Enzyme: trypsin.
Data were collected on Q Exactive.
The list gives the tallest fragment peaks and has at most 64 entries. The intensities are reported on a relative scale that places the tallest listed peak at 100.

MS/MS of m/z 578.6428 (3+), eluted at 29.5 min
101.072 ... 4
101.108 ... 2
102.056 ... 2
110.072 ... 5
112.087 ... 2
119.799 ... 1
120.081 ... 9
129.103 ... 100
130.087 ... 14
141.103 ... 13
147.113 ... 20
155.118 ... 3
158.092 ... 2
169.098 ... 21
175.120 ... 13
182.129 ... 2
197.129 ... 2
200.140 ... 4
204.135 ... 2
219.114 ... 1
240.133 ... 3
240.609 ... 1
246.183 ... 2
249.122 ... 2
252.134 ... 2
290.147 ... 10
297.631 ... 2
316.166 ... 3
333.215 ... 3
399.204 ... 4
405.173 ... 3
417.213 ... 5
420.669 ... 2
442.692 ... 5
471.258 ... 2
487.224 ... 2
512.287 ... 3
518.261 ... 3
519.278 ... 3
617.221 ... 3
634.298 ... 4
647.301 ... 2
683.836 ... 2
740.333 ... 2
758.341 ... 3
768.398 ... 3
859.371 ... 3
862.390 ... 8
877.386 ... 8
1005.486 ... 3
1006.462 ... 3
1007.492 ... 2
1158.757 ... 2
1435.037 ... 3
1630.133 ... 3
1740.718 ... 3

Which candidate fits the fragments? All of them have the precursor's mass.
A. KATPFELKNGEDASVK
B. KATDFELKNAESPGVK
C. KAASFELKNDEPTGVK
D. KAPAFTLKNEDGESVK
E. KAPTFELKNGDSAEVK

The peptide is KAPAFTLKNEDGESVK (D).

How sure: very strong, 99%
Identified fragments: y1-H2O 129.103; y1 147.113; y1-NH3 130.087; imm F 120.081; y8 877.386; internal PAFT 417.213; y6 634.298; b2 200.140; internal PAF 316.166; y3 333.215; y5 519.278; internal APA 240.133; y8-H2O 859.371; y9 1005.486; imm E 102.056; y12^2 683.836; b2-H2O 182.129; a1 101.108; y2 246.183